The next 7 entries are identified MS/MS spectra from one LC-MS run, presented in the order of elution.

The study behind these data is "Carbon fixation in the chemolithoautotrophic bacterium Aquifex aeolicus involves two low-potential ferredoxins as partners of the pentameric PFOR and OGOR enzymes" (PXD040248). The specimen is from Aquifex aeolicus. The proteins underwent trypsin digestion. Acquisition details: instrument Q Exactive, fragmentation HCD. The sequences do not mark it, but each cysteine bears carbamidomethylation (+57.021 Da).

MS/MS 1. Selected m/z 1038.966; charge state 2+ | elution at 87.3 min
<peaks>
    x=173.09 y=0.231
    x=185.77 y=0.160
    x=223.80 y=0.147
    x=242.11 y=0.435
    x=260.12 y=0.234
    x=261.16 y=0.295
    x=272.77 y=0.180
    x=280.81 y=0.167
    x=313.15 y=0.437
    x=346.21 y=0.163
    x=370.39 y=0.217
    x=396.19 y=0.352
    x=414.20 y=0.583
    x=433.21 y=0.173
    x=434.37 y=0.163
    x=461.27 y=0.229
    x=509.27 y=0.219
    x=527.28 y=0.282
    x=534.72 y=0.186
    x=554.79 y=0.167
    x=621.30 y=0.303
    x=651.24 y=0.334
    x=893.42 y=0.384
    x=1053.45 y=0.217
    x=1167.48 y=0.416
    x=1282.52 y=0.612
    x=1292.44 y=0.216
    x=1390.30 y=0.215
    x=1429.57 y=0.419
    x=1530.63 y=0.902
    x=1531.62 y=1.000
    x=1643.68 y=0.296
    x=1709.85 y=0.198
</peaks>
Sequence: TASATITFDNCGNTCSLNK with an M+2 precursor
Probability correct: 99%
Close rivals: -
Molecular formula: C83H135N25O33S2; Explained intensity: 62%; Cleavages seen: 10 of 18
Fragment annotation:
<peaks>
    x=173.09 y=0.231 [b2]
    x=185.77 y=0.160 [?]
    x=223.80 y=0.147 [?]
    x=242.11 y=0.435 [b3-H2O]
    x=260.12 y=0.234 [b3]
    x=261.16 y=0.295 [y2]
    x=272.77 y=0.180 [?]
    x=280.81 y=0.167 [?]
    x=313.15 y=0.437 [b4-H2O]
    x=346.21 y=0.163 [?]
    x=370.39 y=0.217 [?]
    x=396.19 y=0.352 [?]
    x=414.20 y=0.583 [b5-H2O]
    x=433.21 y=0.173 [?]
    x=434.37 y=0.163 [?]
    x=461.27 y=0.229 [y4]
    x=509.27 y=0.219 [?]
    x=527.28 y=0.282 [b6-H2O]
    x=534.72 y=0.186 [?]
    x=554.79 y=0.167 [?]
    x=621.30 y=0.303 [y5]
    x=651.24 y=0.334 [?]
    x=893.42 y=0.384 [y8]
    x=1053.45 y=0.217 [y9]
    x=1167.48 y=0.416 [y10]
    x=1282.52 y=0.612 [y11]
    x=1292.44 y=0.216 [?]
    x=1390.30 y=0.215 [?]
    x=1429.57 y=0.419 [?]
    x=1530.63 y=0.902 [y13]
    x=1531.62 y=1.000 [y13 isotope]
    x=1643.68 y=0.296 [?]
    x=1709.85 y=0.198 [?]
</peaks>

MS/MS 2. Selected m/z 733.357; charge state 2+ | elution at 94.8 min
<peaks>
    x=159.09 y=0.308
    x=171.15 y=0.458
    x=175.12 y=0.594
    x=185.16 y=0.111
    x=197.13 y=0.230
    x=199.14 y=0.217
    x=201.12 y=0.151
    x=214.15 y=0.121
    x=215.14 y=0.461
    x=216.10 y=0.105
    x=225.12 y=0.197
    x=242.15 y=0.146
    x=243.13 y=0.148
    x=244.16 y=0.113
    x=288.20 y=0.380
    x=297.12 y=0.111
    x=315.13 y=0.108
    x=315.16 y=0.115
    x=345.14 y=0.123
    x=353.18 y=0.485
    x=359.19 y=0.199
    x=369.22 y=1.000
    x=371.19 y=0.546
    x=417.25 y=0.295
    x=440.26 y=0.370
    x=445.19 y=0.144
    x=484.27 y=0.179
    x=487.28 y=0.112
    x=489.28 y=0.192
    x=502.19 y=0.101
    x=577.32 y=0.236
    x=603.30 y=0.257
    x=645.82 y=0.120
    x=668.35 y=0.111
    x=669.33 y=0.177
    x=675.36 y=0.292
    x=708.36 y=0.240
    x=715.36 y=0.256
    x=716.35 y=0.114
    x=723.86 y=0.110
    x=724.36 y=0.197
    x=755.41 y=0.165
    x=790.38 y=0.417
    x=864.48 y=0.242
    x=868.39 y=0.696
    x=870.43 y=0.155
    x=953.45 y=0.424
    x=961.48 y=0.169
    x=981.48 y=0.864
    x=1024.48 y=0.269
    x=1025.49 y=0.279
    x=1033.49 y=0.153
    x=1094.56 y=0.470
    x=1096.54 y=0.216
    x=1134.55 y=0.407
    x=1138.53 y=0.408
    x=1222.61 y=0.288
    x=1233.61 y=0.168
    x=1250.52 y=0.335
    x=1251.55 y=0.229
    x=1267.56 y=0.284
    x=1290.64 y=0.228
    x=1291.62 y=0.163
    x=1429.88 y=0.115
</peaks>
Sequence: VVENAYDWSQVR
Probability correct: 99%
Close rivals: -
Molecular formula: C65H96N18O21; Explained intensity: 27%; Cleavages seen: 8 of 11
Fragment annotation:
<peaks>
    x=159.09 y=0.308 [immonium W]
    x=171.15 y=0.458 [a2]
    x=175.12 y=0.594 [y1]
    x=185.16 y=0.111 [?]
    x=197.13 y=0.230 [?]
    x=199.14 y=0.217 [b2]
    x=201.12 y=0.151 [?]
    x=214.15 y=0.121 [?]
    x=215.14 y=0.461 [?]
    x=216.10 y=0.105 [?]
    x=225.12 y=0.197 [?]
    x=242.15 y=0.146 [?]
    x=243.13 y=0.148 [?]
    x=244.16 y=0.113 [?]
    x=288.20 y=0.380 [?]
    x=297.12 y=0.111 [int(ENA-H2O)]
    x=315.13 y=0.108 [int(ENA)]
    x=315.16 y=0.115 [?]
    x=345.14 y=0.123 [?]
    x=353.18 y=0.485 [?]
    x=359.19 y=0.199 [?]
    x=369.22 y=1.000 [?]
    x=371.19 y=0.546 [?]
    x=417.25 y=0.295 [?]
    x=440.26 y=0.370 [?]
    x=445.19 y=0.144 [?]
    x=484.27 y=0.179 [?]
    x=487.28 y=0.112 [?]
    x=489.28 y=0.192 [y4]
    x=502.19 y=0.101 [?]
    x=577.32 y=0.236 [?]
    x=603.30 y=0.257 [?]
    x=645.82 y=0.120 [?]
    x=668.35 y=0.111 [?]
    x=669.33 y=0.177 [?]
    x=675.36 y=0.292 [y5]
    x=708.36 y=0.240 [?]
    x=715.36 y=0.256 [?]
    x=716.35 y=0.114 [?]
    x=723.86 y=0.110 [?]
    x=724.36 y=0.197 [precursor-H2O^2+]
    x=755.41 y=0.165 [?]
    x=790.38 y=0.417 [y6]
    x=864.48 y=0.242 [?]
    x=868.39 y=0.696 [?]
    x=870.43 y=0.155 [?]
    x=953.45 y=0.424 [y7]
    x=961.48 y=0.169 [?]
    x=981.48 y=0.864 [?]
    x=1024.48 y=0.269 [y8]
    x=1025.49 y=0.279 [y8 isotope]
    x=1033.49 y=0.153 [?]
    x=1094.56 y=0.470 [?]
    x=1096.54 y=0.216 [?]
    x=1134.55 y=0.407 [?]
    x=1138.53 y=0.408 [y9]
    x=1222.61 y=0.288 [?]
    x=1233.61 y=0.168 [?]
    x=1250.52 y=0.335 [?]
    x=1251.55 y=0.229 [?]
    x=1267.56 y=0.284 [y10]
    x=1290.64 y=0.228 [?]
    x=1291.62 y=0.163 [?]
    x=1429.88 y=0.115 [?]
</peaks>

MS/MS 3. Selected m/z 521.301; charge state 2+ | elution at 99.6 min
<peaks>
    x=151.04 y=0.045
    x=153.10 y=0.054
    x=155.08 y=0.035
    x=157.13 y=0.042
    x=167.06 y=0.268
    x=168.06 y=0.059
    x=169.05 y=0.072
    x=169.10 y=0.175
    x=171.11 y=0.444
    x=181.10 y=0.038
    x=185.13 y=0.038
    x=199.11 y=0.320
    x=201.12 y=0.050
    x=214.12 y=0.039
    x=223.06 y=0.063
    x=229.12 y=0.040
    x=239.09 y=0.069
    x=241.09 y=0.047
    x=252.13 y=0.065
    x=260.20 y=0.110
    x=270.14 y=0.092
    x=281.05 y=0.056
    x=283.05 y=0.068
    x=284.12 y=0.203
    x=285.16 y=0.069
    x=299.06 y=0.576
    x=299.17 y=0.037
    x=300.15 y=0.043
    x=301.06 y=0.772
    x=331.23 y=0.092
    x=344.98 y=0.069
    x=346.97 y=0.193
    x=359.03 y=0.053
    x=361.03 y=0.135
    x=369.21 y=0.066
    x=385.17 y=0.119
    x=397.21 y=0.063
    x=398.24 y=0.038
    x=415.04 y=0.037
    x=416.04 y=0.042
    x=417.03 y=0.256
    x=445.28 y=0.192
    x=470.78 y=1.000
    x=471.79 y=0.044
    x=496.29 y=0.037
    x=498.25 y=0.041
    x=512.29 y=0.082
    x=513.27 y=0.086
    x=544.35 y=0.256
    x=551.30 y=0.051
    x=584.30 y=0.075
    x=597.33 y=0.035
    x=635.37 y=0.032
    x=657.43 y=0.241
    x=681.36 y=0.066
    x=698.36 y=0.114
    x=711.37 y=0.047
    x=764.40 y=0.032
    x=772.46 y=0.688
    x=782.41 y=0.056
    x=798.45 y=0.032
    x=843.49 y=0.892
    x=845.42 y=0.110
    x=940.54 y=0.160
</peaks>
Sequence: TPADIVNALK
Probability correct: 99%
Close rivals: -
Molecular formula: C46H80N12O15; Explained intensity: 61%; Cleavages seen: 8 of 9; Specificity: one end was not made by the enzyme
Fragment annotation:
<peaks>
    x=151.04 y=0.045 [?]
    x=153.10 y=0.054 [?]
    x=155.08 y=0.035 [?]
    x=157.13 y=0.042 [int(AL-CO)]
    x=167.06 y=0.268 [?]
    x=168.06 y=0.059 [?]
    x=169.05 y=0.072 [?]
    x=169.10 y=0.175 [int(PA)]
    x=171.11 y=0.444 [a2]
    x=181.10 y=0.038 [b2-H2O]
    x=185.13 y=0.038 [int(AL)]
    x=199.11 y=0.320 [b2]
    x=201.12 y=0.050 [int(DI-CO)]
    x=214.12 y=0.039 [int(VN)]
    x=223.06 y=0.063 [?]
    x=229.12 y=0.040 [int(DI)]
    x=239.09 y=0.069 [?]
    x=241.09 y=0.047 [?]
    x=252.13 y=0.065 [b3-H2O]
    x=260.20 y=0.110 [y2]
    x=270.14 y=0.092 [b3]
    x=281.05 y=0.056 [?]
    x=283.05 y=0.068 [?]
    x=284.12 y=0.203 [int(PAD)]
    x=285.16 y=0.069 [int(VNA)]
    x=299.06 y=0.576 [?]
    x=299.17 y=0.037 [int(NAL)]
    x=300.15 y=0.043 [int(ADI)]
    x=301.06 y=0.772 [?]
    x=331.23 y=0.092 [y3]
    x=344.98 y=0.069 [?]
    x=346.97 y=0.193 [?]
    x=359.03 y=0.053 [?]
    x=361.03 y=0.135 [?]
    x=369.21 y=0.066 [?]
    x=385.17 y=0.119 [b4]
    x=397.21 y=0.063 [int(PADI)]
    x=398.24 y=0.038 [?]
    x=415.04 y=0.037 [?]
    x=416.04 y=0.042 [?]
    x=417.03 y=0.256 [?]
    x=445.28 y=0.192 [y4]
    x=470.78 y=1.000 [y9^2+]
    x=471.79 y=0.044 [?]
    x=496.29 y=0.037 [?]
    x=498.25 y=0.041 [b5]
    x=512.29 y=0.082 [precursor-H2O^2+]
    x=513.27 y=0.086 [?]
    x=544.35 y=0.256 [y5]
    x=551.30 y=0.051 [?]
    x=584.30 y=0.075 [?]
    x=597.33 y=0.035 [b6]
    x=635.37 y=0.032 [?]
    x=657.43 y=0.241 [y6]
    x=681.36 y=0.066 [?]
    x=698.36 y=0.114 [?]
    x=711.37 y=0.047 [b7]
    x=764.40 y=0.032 [b8-H2O]
    x=772.46 y=0.688 [y7]
    x=782.41 y=0.056 [b8]
    x=798.45 y=0.032 [?]
    x=843.49 y=0.892 [y8]
    x=845.42 y=0.110 [?]
    x=940.54 y=0.160 [y9]
</peaks>

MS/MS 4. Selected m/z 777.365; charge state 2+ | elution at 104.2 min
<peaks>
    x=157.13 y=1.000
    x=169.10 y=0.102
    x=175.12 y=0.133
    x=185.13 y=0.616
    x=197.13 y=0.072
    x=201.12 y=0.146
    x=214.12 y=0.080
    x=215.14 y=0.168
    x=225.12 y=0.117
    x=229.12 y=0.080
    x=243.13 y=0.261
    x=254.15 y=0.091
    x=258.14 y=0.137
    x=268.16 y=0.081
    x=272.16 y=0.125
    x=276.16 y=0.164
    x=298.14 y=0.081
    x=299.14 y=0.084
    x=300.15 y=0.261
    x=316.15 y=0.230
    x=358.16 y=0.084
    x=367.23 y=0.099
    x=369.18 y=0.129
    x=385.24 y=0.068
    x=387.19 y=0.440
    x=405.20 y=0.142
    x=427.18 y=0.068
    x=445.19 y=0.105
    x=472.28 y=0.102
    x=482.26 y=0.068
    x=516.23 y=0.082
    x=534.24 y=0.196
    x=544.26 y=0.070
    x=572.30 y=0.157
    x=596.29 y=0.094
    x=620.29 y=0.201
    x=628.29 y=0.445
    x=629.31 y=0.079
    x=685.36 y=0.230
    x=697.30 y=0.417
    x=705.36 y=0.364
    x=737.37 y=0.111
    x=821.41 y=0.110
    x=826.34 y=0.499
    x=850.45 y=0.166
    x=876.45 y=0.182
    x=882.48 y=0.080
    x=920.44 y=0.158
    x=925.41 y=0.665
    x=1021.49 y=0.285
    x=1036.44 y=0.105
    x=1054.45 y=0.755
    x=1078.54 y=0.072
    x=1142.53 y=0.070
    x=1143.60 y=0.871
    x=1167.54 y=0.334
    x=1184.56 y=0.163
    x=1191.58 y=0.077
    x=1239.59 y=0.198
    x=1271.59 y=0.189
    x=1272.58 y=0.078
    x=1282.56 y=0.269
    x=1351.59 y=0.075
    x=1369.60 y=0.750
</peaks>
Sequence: ALSDLEVEYEEEK
Probability correct: 99%
Close rivals: -
Molecular formula: C67H104N14O28; Explained intensity: 60%; Cleavages seen: 10 of 12; Specificity: one end was not made by the enzyme
Fragment annotation:
<peaks>
    x=157.13 y=1.000 [a2]
    x=169.10 y=0.102 [?]
    x=175.12 y=0.133 [?]
    x=185.13 y=0.616 [b2]
    x=197.13 y=0.072 [?]
    x=201.12 y=0.146 [int(LS)]
    x=214.12 y=0.080 [?]
    x=215.14 y=0.168 [int(LE-CO)]
    x=225.12 y=0.117 [int(LE-H2O)]
    x=229.12 y=0.080 [int(DL)]
    x=243.13 y=0.261 [int(LE)]
    x=254.15 y=0.091 [b3-H2O]
    x=258.14 y=0.137 [y2-H2O]
    x=268.16 y=0.081 [?]
    x=272.16 y=0.125 [b3]
    x=276.16 y=0.164 [y2]
    x=298.14 y=0.081 [int(LSD-H2O)]
    x=299.14 y=0.084 [?]
    x=300.15 y=0.261 [?]
    x=316.15 y=0.230 [int(LSD)]
    x=358.16 y=0.084 [int(DLE)]
    x=367.23 y=0.099 [?]
    x=369.18 y=0.129 [b4-H2O]
    x=385.24 y=0.068 [?]
    x=387.19 y=0.440 [b4]
    x=405.20 y=0.142 [y3]
    x=427.18 y=0.068 [?]
    x=445.19 y=0.105 [int(SDLE)]
    x=472.28 y=0.102 [?]
    x=482.26 y=0.068 [b5-H2O]
    x=516.23 y=0.082 [y4-H2O]
    x=534.24 y=0.196 [y4]
    x=544.26 y=0.070 [?]
    x=572.30 y=0.157 [?]
    x=596.29 y=0.094 [?]
    x=620.29 y=0.201 [?]
    x=628.29 y=0.445 [?]
    x=629.31 y=0.079 [b6]
    x=685.36 y=0.230 [?]
    x=697.30 y=0.417 [y5]
    x=705.36 y=0.364 [?]
    x=737.37 y=0.111 [?]
    x=821.41 y=0.110 [?]
    x=826.34 y=0.499 [y6]
    x=850.45 y=0.166 [?]
    x=876.45 y=0.182 [?]
    x=882.48 y=0.080 [?]
    x=920.44 y=0.158 [?]
    x=925.41 y=0.665 [y7]
    x=1021.49 y=0.285 [?]
    x=1036.44 y=0.105 [y8-H2O]
    x=1054.45 y=0.755 [y8]
    x=1078.54 y=0.072 [?]
    x=1142.53 y=0.070 [?]
    x=1143.60 y=0.871 [?]
    x=1167.54 y=0.334 [y9]
    x=1184.56 y=0.163 [?]
    x=1191.58 y=0.077 [?]
    x=1239.59 y=0.198 [?]
    x=1271.59 y=0.189 [?]
    x=1272.58 y=0.078 [?]
    x=1282.56 y=0.269 [y10]
    x=1351.59 y=0.075 [y11-H2O]
    x=1369.60 y=0.750 [y11]
</peaks>

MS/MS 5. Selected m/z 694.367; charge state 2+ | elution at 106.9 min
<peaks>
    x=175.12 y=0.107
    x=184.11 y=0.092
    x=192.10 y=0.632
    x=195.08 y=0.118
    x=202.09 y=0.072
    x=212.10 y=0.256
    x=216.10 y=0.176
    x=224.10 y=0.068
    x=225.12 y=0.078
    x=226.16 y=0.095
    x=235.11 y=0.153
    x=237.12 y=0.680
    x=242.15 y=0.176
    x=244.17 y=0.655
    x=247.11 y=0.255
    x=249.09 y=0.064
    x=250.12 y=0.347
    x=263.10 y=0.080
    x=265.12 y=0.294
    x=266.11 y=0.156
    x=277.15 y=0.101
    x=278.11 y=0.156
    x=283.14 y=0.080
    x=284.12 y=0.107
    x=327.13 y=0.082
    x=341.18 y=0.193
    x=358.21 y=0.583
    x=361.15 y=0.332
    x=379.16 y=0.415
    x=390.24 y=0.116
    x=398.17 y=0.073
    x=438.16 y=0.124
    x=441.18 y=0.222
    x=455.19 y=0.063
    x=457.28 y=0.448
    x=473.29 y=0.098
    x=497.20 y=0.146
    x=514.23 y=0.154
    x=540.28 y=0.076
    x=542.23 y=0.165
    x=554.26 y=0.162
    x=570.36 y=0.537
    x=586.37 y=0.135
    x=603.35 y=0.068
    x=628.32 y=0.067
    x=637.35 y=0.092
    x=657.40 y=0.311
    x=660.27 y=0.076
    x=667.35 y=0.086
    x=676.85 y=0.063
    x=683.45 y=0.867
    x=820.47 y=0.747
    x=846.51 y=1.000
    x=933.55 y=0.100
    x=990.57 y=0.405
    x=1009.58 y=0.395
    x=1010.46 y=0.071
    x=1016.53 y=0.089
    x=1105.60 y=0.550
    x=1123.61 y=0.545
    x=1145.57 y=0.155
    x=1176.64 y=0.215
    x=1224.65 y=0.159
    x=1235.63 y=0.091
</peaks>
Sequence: NPADGIYALQVAR
Probability correct: 99%
Close rivals: -
Molecular formula: C61H98N18O19; Explained intensity: 25%; Cleavages seen: 10 of 12; Specificity: one end was not made by the enzyme
Fragment annotation:
<peaks>
    x=175.12 y=0.107 [y1]
    x=184.11 y=0.092 [a2]
    x=192.10 y=0.632 [?]
    x=195.08 y=0.118 [b2-NH3]
    x=202.09 y=0.072 [?]
    x=212.10 y=0.256 [b2]
    x=216.10 y=0.176 [?]
    x=224.10 y=0.068 [?]
    x=225.12 y=0.078 [?]
    x=226.16 y=0.095 [?]
    x=235.11 y=0.153 [?]
    x=237.12 y=0.680 [?]
    x=242.15 y=0.176 [?]
    x=244.17 y=0.655 [?]
    x=247.11 y=0.255 [?]
    x=249.09 y=0.064 [?]
    x=250.12 y=0.347 [?]
    x=263.10 y=0.080 [?]
    x=265.12 y=0.294 [?]
    x=266.11 y=0.156 [b3-NH3]
    x=277.15 y=0.101 [?]
    x=278.11 y=0.156 [?]
    x=283.14 y=0.080 [b3]
    x=284.12 y=0.107 [int(PAD)]
    x=327.13 y=0.082 [?]
    x=341.18 y=0.193 [?]
    x=358.21 y=0.583 [?]
    x=361.15 y=0.332 [?]
    x=379.16 y=0.415 [?]
    x=390.24 y=0.116 [?]
    x=398.17 y=0.073 [b4]
    x=438.16 y=0.124 [b5-NH3]
    x=441.18 y=0.222 [?]
    x=455.19 y=0.063 [b5]
    x=457.28 y=0.448 [?]
    x=473.29 y=0.098 [y4]
    x=497.20 y=0.146 [?]
    x=514.23 y=0.154 [?]
    x=540.28 y=0.076 [?]
    x=542.23 y=0.165 [?]
    x=554.26 y=0.162 [?]
    x=570.36 y=0.537 [?]
    x=586.37 y=0.135 [y5]
    x=603.35 y=0.068 [?]
    x=628.32 y=0.067 [?]
    x=637.35 y=0.092 [y12^2+]
    x=657.40 y=0.311 [y6]
    x=660.27 y=0.076 [?]
    x=667.35 y=0.086 [?]
    x=676.85 y=0.063 [?]
    x=683.45 y=0.867 [?]
    x=820.47 y=0.747 [y7]
    x=846.51 y=1.000 [?]
    x=933.55 y=0.100 [y8]
    x=990.57 y=0.405 [y9]
    x=1009.58 y=0.395 [?]
    x=1010.46 y=0.071 [?]
    x=1016.53 y=0.089 [?]
    x=1105.60 y=0.550 [y10]
    x=1123.61 y=0.545 [?]
    x=1145.57 y=0.155 [?]
    x=1176.64 y=0.215 [y11]
    x=1224.65 y=0.159 [?]
    x=1235.63 y=0.091 [?]
</peaks>

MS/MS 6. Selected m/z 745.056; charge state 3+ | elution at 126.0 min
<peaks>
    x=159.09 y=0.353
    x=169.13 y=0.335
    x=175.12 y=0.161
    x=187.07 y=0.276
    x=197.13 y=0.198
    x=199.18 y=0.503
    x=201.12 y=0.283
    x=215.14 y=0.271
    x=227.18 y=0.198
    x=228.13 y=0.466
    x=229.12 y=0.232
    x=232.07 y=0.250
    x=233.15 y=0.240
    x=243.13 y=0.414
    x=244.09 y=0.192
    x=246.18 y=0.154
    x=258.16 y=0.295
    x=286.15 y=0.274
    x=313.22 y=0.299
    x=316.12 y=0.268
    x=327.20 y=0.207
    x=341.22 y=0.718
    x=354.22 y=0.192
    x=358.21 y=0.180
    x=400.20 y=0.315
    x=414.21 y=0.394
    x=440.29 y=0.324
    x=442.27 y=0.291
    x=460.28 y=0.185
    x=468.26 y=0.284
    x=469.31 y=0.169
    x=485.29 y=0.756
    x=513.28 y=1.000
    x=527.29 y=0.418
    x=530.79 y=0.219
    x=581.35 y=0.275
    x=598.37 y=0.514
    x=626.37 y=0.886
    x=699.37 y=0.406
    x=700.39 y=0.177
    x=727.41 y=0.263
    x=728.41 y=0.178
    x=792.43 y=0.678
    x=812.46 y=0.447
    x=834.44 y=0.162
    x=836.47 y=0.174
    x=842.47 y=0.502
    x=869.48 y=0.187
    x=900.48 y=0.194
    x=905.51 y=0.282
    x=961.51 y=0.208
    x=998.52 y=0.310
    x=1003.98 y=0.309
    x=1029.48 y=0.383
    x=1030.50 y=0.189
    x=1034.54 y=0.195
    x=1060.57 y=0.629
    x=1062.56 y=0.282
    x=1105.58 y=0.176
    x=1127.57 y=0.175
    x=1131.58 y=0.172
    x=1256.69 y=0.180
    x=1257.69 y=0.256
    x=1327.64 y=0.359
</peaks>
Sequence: IRNESVIGEEAEIGNFVEVK with an M+1 precursor
Probability correct: 99%
Close rivals: -
Molecular formula: C97H158N26O34; Explained intensity: 23%; Cleavages seen: 10 of 19
Fragment annotation:
<peaks>
    x=159.09 y=0.353 [?]
    x=169.13 y=0.335 [?]
    x=175.12 y=0.161 [?]
    x=187.07 y=0.276 [?]
    x=197.13 y=0.198 [?]
    x=199.18 y=0.503 [?]
    x=201.12 y=0.283 [?]
    x=215.14 y=0.271 [?]
    x=227.18 y=0.198 [?]
    x=228.13 y=0.466 [?]
    x=229.12 y=0.232 [?]
    x=232.07 y=0.250 [?]
    x=233.15 y=0.240 [?]
    x=243.13 y=0.414 [?]
    x=244.09 y=0.192 [?]
    x=246.18 y=0.154 [y2]
    x=258.16 y=0.295 [?]
    x=286.15 y=0.274 [?]
    x=313.22 y=0.299 [?]
    x=316.12 y=0.268 [int(GEE)]
    x=327.20 y=0.207 [?]
    x=341.22 y=0.718 [?]
    x=354.22 y=0.192 [?]
    x=358.21 y=0.180 [?]
    x=400.20 y=0.315 [?]
    x=414.21 y=0.394 [?]
    x=440.29 y=0.324 [?]
    x=442.27 y=0.291 [?]
    x=460.28 y=0.185 [?]
    x=468.26 y=0.284 [?]
    x=469.31 y=0.169 [?]
    x=485.29 y=0.756 [?]
    x=513.28 y=1.000 [b4]
    x=527.29 y=0.418 [?]
    x=530.79 y=0.219 [?]
    x=581.35 y=0.275 [?]
    x=598.37 y=0.514 [?]
    x=626.37 y=0.886 [?]
    x=699.37 y=0.406 [b6]
    x=700.39 y=0.177 [?]
    x=727.41 y=0.263 [?]
    x=728.41 y=0.178 [?]
    x=792.43 y=0.678 [y7]
    x=812.46 y=0.447 [b7]
    x=834.44 y=0.162 [?]
    x=836.47 y=0.174 [?]
    x=842.47 y=0.502 [?]
    x=869.48 y=0.187 [b8]
    x=900.48 y=0.194 [?]
    x=905.51 y=0.282 [y8]
    x=961.51 y=0.208 [?]
    x=998.52 y=0.310 [b9]
    x=1003.98 y=0.309 [?]
    x=1029.48 y=0.383 [?]
    x=1030.50 y=0.189 [?]
    x=1034.54 y=0.195 [y9]
    x=1060.57 y=0.629 [?]
    x=1062.56 y=0.282 [?]
    x=1105.58 y=0.176 [y10]
    x=1127.57 y=0.175 [b10]
    x=1131.58 y=0.172 [?]
    x=1256.69 y=0.180 [?]
    x=1257.69 y=0.256 [?]
    x=1327.64 y=0.359 [b12]
</peaks>

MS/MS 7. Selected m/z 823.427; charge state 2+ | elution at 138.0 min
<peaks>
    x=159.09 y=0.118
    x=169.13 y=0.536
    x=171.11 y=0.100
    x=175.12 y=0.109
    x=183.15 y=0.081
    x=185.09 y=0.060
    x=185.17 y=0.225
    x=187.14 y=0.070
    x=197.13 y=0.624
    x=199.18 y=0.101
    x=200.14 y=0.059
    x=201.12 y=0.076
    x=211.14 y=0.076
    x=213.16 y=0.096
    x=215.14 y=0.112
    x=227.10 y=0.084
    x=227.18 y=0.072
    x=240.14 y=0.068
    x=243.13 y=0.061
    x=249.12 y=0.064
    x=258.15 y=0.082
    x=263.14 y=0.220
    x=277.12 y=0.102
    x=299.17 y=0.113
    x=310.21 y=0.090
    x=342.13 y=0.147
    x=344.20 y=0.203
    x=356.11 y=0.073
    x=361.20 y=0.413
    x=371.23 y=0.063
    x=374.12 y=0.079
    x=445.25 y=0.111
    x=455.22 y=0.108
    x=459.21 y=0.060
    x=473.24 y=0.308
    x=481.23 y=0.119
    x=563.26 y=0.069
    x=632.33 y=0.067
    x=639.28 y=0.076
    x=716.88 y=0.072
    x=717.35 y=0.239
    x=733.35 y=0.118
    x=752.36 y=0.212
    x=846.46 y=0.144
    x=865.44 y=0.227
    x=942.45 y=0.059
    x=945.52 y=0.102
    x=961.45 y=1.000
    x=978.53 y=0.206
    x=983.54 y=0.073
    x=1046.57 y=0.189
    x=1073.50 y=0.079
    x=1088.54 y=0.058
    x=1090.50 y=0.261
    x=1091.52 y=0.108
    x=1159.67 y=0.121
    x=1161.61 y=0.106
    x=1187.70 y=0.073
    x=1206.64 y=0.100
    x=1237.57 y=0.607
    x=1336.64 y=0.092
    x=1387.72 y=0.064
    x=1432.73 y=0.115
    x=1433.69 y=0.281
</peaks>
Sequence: LVPVFEPMGISDWR
Probability correct: 99%
Close rivals: -
Molecular formula: C77H116N18O20S; Explained intensity: 44%; Cleavages seen: 8 of 13; Specificity: one end was not made by the enzyme
Fragment annotation:
<peaks>
    x=159.09 y=0.118 [immonium W]
    x=169.13 y=0.536 [?]
    x=171.11 y=0.100 [?]
    x=175.12 y=0.109 [y1]
    x=183.15 y=0.081 [?]
    x=185.09 y=0.060 [?]
    x=185.17 y=0.225 [a2]
    x=187.14 y=0.070 [?]
    x=197.13 y=0.624 [?]
    x=199.18 y=0.101 [?]
    x=200.14 y=0.059 [?]
    x=201.12 y=0.076 [?]
    x=211.14 y=0.076 [?]
    x=213.16 y=0.096 [b2]
    x=215.14 y=0.112 [?]
    x=227.10 y=0.084 [?]
    x=227.18 y=0.072 [?]
    x=240.14 y=0.068 [int(GIS-H2O)]
    x=243.13 y=0.061 [?]
    x=249.12 y=0.064 [?]
    x=258.15 y=0.082 [int(GIS)]
    x=263.14 y=0.220 [?]
    x=277.12 y=0.102 [?]
    x=299.17 y=0.113 [?]
    x=310.21 y=0.090 [b3]
    x=342.13 y=0.147 [?]
    x=344.20 y=0.203 [int(PVF)]
    x=356.11 y=0.073 [?]
    x=361.20 y=0.413 [y2]
    x=371.23 y=0.063 [?]
    x=374.12 y=0.079 [?]
    x=445.25 y=0.111 [?]
    x=455.22 y=0.108 [?]
    x=459.21 y=0.060 [?]
    x=473.24 y=0.308 [int(PVFE)]
    x=481.23 y=0.119 [y8^2+]
    x=563.26 y=0.069 [y4]
    x=632.33 y=0.067 [?]
    x=639.28 y=0.076 [?]
    x=716.88 y=0.072 [?]
    x=717.35 y=0.239 [y12^2+]
    x=733.35 y=0.118 [?]
    x=752.36 y=0.212 [?]
    x=846.46 y=0.144 [?]
    x=865.44 y=0.227 [?]
    x=942.45 y=0.059 [?]
    x=945.52 y=0.102 [?]
    x=961.45 y=1.000 [y8]
    x=978.53 y=0.206 [?]
    x=983.54 y=0.073 [?]
    x=1046.57 y=0.189 [?]
    x=1073.50 y=0.079 [?]
    x=1088.54 y=0.058 [?]
    x=1090.50 y=0.261 [y9]
    x=1091.52 y=0.108 [?]
    x=1159.67 y=0.121 [?]
    x=1161.61 y=0.106 [?]
    x=1187.70 y=0.073 [?]
    x=1206.64 y=0.100 [?]
    x=1237.57 y=0.607 [y10]
    x=1336.64 y=0.092 [y11]
    x=1387.72 y=0.064 [?]
    x=1432.73 y=0.115 [?]
    x=1433.69 y=0.281 [y12]
</peaks>